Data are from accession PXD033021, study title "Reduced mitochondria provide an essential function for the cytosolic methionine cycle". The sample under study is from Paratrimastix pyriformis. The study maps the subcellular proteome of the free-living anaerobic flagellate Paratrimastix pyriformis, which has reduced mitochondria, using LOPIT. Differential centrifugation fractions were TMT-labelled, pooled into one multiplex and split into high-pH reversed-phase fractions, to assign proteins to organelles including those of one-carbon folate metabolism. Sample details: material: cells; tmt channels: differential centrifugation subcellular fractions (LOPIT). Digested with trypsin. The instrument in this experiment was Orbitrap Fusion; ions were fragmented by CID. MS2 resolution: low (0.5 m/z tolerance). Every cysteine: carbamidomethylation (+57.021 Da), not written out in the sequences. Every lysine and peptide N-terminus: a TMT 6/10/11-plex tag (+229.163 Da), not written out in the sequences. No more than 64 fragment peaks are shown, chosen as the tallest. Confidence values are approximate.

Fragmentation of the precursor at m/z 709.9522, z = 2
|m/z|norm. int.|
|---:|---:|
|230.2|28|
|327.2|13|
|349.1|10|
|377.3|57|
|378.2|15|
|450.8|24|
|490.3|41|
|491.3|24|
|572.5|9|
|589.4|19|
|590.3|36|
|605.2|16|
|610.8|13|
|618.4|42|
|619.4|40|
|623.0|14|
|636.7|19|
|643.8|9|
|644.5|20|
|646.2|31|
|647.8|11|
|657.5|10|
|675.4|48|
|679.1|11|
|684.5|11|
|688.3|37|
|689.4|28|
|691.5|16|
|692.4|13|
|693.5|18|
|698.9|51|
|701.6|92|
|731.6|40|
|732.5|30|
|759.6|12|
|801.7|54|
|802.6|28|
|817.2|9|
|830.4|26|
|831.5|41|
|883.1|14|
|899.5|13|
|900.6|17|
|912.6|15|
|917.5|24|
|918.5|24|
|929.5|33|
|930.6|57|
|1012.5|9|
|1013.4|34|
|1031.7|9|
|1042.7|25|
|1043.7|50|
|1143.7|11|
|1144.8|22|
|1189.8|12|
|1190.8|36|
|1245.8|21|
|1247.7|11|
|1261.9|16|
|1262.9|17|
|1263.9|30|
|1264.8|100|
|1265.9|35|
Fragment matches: 349.1 a1+ | 377.3 b1+ | 378.2 b1+ M+1 | 490.3 b2+ | 589.4 y5+ | 590.3 a3+ | 618.4 b3+ | 688.3 y6+ | 731.6 b4+ | 801.7 y7+ | 802.6 y7+ M+1 | 830.4 b5+ | 899.5 b6-H2O+ | 900.6 b6-NH3+ | 912.6 y8-NH3+ | 917.5 b6+ | 929.5 y8+ | 1042.7 y9+ | 1143.7 b8+
Best match: FLQLVSIITR (very high)
Theoretical neutral mass: 1417.8860 Da | Error: +2.7 ppm | Bonds covered: 7 of 9 | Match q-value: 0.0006 | Taxon: Paratrimastix pyriformis | Neutral mass: 1417.890 Da | Peptide ends: one end was not made by the enzyme | Stretches of unproven order: T9-R10